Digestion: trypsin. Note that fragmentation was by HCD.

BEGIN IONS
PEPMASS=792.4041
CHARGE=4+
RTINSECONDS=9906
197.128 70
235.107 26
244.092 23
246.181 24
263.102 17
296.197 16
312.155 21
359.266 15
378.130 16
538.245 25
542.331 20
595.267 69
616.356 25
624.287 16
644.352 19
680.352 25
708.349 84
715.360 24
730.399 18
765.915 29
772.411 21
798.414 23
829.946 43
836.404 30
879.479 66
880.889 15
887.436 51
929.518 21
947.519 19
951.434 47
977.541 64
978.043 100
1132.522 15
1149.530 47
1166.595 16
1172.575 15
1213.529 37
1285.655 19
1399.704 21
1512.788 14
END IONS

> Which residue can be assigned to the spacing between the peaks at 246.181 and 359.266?
Gap 113.085: leucine or isoleucine (L/I), residue mass 113.084.

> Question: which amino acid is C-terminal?
K = lysine.

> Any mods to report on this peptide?
Yes. Modification(s): oxidation on M2.

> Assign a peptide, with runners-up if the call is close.
RM[Oxidation]SFGIQDFDPVVQAEINRPQSFELVK
Estimated confidence: 0.99
Other possibilities: -

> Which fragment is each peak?
197.13 internal PV
235.11 internal SF
244.09 internal QD
246.18 y2
263.10 internal DF
296.20 internal PVV
312.16 internal DPV
359.27 y3
378.13 internal DFD
538.25 b4
595.27 b5
644.35 b6-64
680.35 a6
708.35 b6
730.40 y12^2+
765.92 y13^2+
772.41 b7-64
829.95 y14^2+
836.40 b7
879.48 y15^2+
887.44 b8-64
947.52 y8
951.43 b8
977.54 y17^2+
978.04 y17^2+ 13C
1149.53 b10-64
1213.53 b10